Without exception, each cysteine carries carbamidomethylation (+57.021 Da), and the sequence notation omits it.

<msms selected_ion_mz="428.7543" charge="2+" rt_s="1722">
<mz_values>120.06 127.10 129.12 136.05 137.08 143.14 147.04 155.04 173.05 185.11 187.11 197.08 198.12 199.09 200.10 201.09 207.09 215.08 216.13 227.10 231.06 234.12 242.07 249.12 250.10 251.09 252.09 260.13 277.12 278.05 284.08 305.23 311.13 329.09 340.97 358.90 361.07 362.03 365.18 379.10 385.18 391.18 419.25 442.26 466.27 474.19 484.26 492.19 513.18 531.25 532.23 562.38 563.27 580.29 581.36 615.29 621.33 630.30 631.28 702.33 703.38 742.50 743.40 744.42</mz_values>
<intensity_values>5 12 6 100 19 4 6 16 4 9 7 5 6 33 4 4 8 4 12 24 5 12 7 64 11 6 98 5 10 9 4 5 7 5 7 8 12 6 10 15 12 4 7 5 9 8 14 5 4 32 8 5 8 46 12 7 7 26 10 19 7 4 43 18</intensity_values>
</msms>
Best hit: LYNTLPK[Label:13C(6)15N(2)] (0.99)
Chemical formula: C34[13C]6H65N7[15N]2O11
Theoretical neutral mass: 855.4946 Da
Mass error: -0.6 ppm
Matched intensity: 54%
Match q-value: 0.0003
Protein: Eukaryotic peptide chain release factor subunit 1 (SUP45, P12385)
Protein's organism: Saccharomyces cerevisiae
Peaks accounted for:
m/z 136.05: imm. Y
m/z 155.04: y1
m/z 234.12: y2-H2O
m/z 249.12: a2
m/z 252.09: y2
m/z 277.12: b2
m/z 365.18: y3
m/z 391.18: b3
m/z 466.27: y4
m/z 474.19: b4-H2O
m/z 492.19: b4
m/z 562.38: y5-H2O
m/z 563.27: y5-NH3
m/z 580.29: y5
m/z 581.36: y5+i
m/z 702.33: b6
m/z 703.38: b6+i
m/z 743.40: y6
m/z 744.42: y6+i

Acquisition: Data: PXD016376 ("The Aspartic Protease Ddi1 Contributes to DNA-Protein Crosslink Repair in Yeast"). Derived from Saccharomyces cerevisiae. Conditions of this sample: material: chromatin fraction. Enzyme: trypsin. The mass spectrometer used was Orbitrap Fusion, with HCD as the fragmentation method. The fragment scans are low resolution (about ±0.5 m/z).